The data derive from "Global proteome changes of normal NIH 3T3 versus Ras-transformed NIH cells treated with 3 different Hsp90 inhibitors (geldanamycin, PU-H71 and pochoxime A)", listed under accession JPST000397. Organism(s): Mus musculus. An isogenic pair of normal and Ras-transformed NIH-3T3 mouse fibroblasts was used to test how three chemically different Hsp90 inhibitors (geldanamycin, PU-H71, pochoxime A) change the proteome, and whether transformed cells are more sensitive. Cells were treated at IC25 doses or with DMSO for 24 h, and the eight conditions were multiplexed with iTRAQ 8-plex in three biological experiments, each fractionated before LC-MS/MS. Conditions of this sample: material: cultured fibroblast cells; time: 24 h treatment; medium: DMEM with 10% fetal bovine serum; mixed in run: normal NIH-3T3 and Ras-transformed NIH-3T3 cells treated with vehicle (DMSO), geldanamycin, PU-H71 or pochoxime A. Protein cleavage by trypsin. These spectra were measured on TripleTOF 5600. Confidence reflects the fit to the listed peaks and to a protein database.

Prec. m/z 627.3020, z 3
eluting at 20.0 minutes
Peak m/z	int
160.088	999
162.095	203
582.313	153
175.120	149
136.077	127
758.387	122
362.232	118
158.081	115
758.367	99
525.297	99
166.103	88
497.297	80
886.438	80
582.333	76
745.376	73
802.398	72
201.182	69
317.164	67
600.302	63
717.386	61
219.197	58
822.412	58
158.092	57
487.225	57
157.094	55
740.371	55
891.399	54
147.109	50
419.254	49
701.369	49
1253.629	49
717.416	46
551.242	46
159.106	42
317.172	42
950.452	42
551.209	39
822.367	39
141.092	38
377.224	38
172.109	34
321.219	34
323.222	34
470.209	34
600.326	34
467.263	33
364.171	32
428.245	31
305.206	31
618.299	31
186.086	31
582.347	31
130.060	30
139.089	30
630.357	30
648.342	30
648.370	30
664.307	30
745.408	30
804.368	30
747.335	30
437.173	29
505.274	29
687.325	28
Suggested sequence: (itraq8)-GYGYGQGAGTLNM(ox)DR
P(correct): 0.99
Alternative assignments: none found
Modified residues: an iTRAQ 8-plex tag on the N-terminus and oxidation on M13
Monoisotopic mass: 1878.8837 Da
Precursor mass error: +0.2 ppm
Share of listed intensity explained: 31%
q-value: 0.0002
Precursor neutral mass: 1878.884 Da
Matched peaks: 582.313 is b3 | 175.120 is y1 | 136.077 is imm Y | 362.232 is b1 | 525.297 is b2 | 497.297 is a2 | 886.438 is y9-CH4SO | 745.376 is b4 | 802.398 is b5 | 600.302 is y5-CH4SO | 717.386 is a4 | 158.092 is y1-NH3 | 487.225 is y4-CH4SO | 950.452 is y9 | 822.367 is y7 | 186.086 is internal-GAG | 664.307 is y5 | 804.368 is y7-H2O | 747.335 is y6-H2O | 437.173 is y3